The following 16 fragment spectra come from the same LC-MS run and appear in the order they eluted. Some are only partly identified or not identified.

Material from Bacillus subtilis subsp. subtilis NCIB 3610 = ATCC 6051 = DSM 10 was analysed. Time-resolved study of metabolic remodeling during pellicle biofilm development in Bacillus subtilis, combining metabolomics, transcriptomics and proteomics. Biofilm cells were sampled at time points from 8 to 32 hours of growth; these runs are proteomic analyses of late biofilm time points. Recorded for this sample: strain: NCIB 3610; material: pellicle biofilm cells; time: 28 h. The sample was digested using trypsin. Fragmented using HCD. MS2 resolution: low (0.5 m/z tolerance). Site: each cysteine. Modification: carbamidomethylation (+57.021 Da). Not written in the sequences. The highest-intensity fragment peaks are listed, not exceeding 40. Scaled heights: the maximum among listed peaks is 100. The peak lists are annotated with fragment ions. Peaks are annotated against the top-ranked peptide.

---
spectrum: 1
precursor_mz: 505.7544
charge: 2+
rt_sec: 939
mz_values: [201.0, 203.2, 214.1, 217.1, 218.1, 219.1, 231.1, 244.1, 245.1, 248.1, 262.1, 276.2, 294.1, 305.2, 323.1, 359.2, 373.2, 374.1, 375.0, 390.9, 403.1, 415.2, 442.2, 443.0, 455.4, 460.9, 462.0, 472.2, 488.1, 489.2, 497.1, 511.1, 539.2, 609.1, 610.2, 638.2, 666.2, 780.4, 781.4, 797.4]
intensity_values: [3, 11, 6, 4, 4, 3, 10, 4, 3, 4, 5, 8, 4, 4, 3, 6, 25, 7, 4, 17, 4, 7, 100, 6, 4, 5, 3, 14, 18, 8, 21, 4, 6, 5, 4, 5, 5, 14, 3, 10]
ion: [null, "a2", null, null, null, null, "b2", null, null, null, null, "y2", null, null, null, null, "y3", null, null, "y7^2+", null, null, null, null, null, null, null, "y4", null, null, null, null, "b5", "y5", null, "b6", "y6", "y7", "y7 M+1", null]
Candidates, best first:
1. TENGHVPTR: 99%
Matched intensity: 32%
Protein: Polyketide synthase PksR (pksR, O31784)
Neutral mass: 1009.494 Da

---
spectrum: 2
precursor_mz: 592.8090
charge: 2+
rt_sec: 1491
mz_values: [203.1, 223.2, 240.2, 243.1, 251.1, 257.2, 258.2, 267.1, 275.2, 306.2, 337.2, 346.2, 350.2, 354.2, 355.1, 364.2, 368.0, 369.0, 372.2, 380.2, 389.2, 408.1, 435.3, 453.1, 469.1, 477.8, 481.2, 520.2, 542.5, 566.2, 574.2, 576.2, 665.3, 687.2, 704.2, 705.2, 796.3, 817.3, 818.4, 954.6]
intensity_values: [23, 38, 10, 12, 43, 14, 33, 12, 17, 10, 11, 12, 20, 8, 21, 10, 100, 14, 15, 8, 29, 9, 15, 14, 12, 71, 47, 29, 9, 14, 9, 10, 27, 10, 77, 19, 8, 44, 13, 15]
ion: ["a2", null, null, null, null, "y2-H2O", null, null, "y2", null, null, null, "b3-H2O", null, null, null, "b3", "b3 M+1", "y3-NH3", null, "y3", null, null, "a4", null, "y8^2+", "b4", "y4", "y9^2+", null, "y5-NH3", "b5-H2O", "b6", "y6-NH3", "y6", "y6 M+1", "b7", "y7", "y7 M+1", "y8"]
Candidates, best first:
1. TEHLLAMNQK: 99%
Matched intensity: 70%
Protein: PhoH-like protein (phoH, P46343)
Neutral mass: 1183.603 Da

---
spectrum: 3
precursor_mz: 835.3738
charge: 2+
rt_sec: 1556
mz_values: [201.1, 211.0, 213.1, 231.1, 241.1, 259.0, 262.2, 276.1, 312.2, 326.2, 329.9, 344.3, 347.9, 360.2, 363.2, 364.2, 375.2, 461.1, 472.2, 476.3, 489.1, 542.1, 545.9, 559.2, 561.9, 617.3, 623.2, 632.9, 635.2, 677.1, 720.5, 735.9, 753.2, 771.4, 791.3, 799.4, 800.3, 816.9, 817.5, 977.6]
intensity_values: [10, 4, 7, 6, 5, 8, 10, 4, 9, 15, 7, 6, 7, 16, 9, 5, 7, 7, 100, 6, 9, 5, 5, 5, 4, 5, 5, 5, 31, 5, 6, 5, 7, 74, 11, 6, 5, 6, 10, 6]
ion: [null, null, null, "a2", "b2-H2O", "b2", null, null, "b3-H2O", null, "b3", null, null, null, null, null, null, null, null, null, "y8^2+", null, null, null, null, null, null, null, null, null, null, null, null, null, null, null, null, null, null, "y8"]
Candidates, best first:
1. EEAEAYLADM[Oxidation]QQQK: 60%
2. something else: 40%
Neutral mass: 1668.733 Da

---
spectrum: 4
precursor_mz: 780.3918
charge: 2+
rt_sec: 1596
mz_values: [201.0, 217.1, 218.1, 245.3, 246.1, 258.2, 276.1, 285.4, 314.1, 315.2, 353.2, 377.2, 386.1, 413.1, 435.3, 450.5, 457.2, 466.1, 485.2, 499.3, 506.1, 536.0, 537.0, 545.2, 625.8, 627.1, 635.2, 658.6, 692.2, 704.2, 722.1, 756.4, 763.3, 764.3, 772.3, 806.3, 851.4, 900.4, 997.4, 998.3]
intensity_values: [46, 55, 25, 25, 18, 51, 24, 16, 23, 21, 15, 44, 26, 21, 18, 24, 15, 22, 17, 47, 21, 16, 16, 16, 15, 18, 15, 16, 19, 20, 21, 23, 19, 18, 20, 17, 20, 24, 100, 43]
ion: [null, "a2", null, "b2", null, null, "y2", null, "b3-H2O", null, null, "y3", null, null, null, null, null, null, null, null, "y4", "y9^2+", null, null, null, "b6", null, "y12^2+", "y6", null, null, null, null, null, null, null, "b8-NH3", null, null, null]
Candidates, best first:
1. MLSASHQISVETEK: 99%
Matched intensity: 27%
Protein: Purine catabolism regulatory protein (pucR, O32138)
Neutral mass: 1558.769 Da

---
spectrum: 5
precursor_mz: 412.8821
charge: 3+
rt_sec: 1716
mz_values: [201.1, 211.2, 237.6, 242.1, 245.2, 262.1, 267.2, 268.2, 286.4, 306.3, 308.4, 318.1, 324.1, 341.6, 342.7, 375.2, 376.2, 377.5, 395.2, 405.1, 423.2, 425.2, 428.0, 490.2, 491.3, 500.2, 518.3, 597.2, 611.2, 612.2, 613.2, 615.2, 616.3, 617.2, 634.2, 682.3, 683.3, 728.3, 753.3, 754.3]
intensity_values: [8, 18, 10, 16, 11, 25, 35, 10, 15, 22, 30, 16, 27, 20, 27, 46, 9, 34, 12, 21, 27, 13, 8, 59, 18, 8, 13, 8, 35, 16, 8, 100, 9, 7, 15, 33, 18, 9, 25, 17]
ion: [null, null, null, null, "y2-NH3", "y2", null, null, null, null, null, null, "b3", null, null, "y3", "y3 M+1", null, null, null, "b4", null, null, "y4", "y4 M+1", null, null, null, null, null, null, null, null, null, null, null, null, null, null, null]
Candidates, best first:
1. EGHVPNIDISR: 99%
Matched intensity: 26%
Protein: Plipastatin synthase subunit A (ppsA, P39845)
Neutral mass: 1235.624 Da

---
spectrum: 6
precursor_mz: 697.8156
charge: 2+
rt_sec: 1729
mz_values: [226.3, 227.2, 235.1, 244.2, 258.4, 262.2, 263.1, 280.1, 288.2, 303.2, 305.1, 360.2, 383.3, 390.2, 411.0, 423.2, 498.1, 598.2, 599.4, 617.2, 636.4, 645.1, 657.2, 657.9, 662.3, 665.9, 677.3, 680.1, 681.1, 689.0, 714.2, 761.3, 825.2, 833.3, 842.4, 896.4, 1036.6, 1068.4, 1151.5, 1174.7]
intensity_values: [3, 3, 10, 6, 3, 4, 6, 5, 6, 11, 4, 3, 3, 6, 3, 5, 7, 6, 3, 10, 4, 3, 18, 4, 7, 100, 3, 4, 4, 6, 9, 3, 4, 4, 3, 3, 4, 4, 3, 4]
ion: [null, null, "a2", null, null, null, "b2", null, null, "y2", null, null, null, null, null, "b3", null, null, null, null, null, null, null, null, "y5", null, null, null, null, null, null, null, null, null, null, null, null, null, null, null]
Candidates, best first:
1. YVCFYPM[Oxidation]DKR: 90%
Matched intensity: 13%
Protein: Coproheme decarboxylase (chdC, P39645)
Neutral mass: 1393.617 Da

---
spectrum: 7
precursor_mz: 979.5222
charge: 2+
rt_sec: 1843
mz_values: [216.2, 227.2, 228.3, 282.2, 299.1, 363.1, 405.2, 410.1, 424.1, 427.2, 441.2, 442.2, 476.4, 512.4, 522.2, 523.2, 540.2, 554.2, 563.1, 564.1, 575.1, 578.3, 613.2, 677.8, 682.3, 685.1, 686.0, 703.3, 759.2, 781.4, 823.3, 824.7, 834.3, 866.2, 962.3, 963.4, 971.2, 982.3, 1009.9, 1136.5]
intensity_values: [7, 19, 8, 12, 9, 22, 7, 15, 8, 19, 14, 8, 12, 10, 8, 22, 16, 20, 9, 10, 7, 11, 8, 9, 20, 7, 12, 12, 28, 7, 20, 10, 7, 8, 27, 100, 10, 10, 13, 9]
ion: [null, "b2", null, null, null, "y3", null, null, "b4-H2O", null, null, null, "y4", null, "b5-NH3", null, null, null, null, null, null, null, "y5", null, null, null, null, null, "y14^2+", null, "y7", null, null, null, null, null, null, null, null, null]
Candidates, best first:
1. ILTNPSVSHGEPLHISEK: 90%
Matched intensity: 21%
Protein: Polyketide synthase PksJ (pksJ, P40806)
Neutral mass: 1957.030 Da

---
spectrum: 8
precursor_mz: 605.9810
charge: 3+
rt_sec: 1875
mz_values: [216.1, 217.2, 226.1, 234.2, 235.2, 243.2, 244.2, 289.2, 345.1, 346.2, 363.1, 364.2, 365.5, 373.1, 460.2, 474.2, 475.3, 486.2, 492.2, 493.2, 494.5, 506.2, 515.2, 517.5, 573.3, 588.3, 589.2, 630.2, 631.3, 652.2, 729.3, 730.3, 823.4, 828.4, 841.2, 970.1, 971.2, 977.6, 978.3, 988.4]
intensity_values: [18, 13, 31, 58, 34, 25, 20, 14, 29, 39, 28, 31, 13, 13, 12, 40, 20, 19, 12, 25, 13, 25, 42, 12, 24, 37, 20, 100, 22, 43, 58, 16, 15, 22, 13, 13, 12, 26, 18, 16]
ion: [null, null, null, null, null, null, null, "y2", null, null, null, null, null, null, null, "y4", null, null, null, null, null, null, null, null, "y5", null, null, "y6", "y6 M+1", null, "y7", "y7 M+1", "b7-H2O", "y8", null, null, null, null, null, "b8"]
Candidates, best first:
1. FVHQNQSFVVGVNANR: 90%
Matched intensity: 31%
Protein: Sporulation-killing factor biosynthesis protein SkfC (skfC, O31425)
Neutral mass: 1814.921 Da

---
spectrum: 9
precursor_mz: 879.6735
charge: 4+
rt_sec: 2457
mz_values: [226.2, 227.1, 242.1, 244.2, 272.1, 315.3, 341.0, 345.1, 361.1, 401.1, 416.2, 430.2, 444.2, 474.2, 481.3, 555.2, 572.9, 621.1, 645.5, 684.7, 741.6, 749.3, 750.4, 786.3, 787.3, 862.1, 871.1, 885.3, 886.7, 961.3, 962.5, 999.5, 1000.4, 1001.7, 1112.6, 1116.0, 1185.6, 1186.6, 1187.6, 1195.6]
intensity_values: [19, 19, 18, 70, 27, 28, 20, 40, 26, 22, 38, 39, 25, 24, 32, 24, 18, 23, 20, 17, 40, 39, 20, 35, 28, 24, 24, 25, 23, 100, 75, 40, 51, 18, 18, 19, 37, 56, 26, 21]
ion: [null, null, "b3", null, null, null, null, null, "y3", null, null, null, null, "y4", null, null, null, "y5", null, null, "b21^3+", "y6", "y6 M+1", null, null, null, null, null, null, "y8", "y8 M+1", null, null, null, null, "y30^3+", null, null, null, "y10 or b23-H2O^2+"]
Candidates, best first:
1. VAAEEVENHLLAHPAVHDAAM[Oxidation]VSM[Oxidation]PDQFLGER: 90%
Matched intensity: 32%
Protein: 2,3-dihydroxybenzoate-AMP ligase (dhbE, P40871)
Neutral mass: 3514.665 Da

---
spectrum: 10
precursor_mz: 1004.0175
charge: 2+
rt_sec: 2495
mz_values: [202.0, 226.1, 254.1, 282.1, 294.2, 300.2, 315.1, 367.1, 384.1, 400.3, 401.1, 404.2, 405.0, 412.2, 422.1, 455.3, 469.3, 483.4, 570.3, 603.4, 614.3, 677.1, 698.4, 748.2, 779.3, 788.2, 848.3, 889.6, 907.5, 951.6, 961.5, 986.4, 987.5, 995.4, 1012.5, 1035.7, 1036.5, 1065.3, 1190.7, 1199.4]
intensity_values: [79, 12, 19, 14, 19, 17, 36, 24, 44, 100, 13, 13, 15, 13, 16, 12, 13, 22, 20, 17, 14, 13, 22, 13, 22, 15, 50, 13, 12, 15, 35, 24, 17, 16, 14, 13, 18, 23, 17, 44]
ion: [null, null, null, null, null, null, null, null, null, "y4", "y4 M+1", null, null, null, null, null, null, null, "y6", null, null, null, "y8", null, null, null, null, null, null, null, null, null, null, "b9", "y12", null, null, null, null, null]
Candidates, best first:
1. KVMEDGFSTSGGLGAGLPGVK: 90%
Matched intensity: 20%
Protein: Serine/threonine-protein kinase RsbT (rsbT, P42411)
Neutral mass: 2006.020 Da

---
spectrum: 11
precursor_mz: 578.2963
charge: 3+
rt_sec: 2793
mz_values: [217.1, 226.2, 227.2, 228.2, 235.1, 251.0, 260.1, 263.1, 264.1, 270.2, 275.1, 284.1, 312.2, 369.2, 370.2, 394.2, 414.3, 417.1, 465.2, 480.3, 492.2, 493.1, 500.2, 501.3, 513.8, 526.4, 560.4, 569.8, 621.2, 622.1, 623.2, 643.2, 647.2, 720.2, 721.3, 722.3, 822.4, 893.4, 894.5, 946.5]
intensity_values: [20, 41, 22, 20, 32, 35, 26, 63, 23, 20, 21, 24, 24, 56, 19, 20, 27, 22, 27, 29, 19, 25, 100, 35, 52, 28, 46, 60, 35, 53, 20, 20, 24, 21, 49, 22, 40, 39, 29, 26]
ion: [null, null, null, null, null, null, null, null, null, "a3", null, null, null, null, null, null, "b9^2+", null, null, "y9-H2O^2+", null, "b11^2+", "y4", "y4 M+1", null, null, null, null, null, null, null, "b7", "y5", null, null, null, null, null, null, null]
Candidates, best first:
1. SPLGCGALAGTTFPIDR: 60%
2. something else: 40%
Neutral mass: 1731.867 Da

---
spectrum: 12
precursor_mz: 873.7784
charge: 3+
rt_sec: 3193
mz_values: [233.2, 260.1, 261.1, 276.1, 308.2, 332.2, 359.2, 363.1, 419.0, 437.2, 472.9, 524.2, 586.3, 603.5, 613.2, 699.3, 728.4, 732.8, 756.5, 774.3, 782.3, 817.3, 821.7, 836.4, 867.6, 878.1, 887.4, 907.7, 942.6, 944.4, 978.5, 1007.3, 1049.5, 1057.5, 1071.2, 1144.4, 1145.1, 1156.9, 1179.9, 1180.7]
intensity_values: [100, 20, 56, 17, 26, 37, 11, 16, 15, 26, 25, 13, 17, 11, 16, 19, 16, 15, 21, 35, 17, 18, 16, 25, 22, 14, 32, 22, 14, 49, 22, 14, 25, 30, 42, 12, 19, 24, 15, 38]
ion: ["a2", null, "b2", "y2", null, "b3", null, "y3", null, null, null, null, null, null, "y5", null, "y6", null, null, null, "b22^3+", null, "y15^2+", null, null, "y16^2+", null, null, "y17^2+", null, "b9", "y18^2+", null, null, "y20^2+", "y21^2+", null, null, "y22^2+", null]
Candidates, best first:
1. FIAFGAEELGLLGSSHYVDHLSEK: 90%
Matched intensity: 43%
Protein: Aminopeptidase YwaD (ywaD, P25152)
Neutral mass: 2618.313 Da

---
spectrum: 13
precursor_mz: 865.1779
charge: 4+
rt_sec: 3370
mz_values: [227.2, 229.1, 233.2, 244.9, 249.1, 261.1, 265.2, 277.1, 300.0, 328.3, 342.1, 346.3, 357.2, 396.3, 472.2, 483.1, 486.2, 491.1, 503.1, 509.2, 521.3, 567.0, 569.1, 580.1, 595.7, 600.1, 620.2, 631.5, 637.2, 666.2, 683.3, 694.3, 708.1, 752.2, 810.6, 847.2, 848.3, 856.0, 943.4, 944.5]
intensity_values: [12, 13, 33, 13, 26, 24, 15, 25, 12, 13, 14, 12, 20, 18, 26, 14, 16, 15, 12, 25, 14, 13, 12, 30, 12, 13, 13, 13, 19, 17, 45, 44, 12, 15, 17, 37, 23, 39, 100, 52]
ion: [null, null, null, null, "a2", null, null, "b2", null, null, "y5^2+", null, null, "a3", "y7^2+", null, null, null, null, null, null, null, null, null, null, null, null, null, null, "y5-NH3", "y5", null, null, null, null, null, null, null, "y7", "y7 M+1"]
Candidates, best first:
1. YIFENQLPGSLKDDIVEGPNGEVPYPFTYR: 60%
2. something else: 40%
Neutral mass: 3456.682 Da

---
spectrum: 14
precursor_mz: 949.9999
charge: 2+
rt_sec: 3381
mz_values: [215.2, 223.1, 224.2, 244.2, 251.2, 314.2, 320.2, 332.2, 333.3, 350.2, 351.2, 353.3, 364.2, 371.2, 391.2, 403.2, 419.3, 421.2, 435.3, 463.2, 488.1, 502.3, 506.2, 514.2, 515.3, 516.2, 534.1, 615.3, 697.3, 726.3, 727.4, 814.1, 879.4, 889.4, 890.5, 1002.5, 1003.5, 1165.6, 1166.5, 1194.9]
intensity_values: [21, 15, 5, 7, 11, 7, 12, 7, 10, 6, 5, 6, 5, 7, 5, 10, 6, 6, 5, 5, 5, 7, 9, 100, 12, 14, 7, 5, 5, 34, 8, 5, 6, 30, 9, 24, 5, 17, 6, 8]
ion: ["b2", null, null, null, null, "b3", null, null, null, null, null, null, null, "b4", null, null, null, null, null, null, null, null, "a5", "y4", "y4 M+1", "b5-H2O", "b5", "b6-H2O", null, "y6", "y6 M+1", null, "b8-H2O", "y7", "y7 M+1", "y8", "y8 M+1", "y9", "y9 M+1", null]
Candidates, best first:
1. TIVGYVTYLYPDPLER: 99%
Matched intensity: 67%
Protein: Acetoin utilization protein AcuA (acuA, P39065)
Neutral mass: 1897.985 Da

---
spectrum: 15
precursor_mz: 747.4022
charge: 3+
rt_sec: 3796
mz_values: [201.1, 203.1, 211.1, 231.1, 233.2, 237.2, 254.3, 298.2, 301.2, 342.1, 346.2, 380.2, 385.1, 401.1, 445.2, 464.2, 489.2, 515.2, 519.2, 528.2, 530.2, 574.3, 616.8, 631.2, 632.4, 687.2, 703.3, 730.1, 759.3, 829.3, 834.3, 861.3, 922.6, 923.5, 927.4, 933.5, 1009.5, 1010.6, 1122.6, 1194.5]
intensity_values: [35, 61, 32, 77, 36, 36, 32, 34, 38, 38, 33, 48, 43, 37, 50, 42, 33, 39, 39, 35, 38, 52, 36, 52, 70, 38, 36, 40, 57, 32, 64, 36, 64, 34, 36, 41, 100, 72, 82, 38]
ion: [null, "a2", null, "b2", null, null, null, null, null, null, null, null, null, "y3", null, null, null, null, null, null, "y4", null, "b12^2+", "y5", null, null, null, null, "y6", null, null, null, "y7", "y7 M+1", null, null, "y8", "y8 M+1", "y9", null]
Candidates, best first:
1. TETAPLYALSAISYQTELLR: 90%
Matched intensity: 39%
Protein: Ribosomal RNA small subunit methyltransferase E (rsmE, P54461)
Neutral mass: 2239.185 Da

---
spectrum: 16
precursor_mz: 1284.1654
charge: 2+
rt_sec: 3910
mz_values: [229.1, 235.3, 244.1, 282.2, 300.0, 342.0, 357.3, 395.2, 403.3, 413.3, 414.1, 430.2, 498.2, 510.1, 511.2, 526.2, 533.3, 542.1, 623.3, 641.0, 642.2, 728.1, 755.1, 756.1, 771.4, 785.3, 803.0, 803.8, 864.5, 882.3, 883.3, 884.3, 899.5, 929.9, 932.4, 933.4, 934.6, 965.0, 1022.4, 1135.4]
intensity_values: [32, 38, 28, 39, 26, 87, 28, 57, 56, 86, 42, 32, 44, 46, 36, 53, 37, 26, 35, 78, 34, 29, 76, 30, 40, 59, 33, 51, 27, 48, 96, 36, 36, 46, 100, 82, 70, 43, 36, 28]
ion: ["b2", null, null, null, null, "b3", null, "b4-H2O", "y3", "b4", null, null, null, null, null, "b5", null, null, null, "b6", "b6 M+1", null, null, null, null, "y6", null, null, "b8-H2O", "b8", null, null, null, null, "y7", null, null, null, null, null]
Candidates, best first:
1. MPIALDLQPHFVASDFPWVIDR: 90%
Matched intensity: 38%
Protein: Putative amidohydrolase YtcJ (ytcJ, O34355)
Neutral mass: 2566.316 Da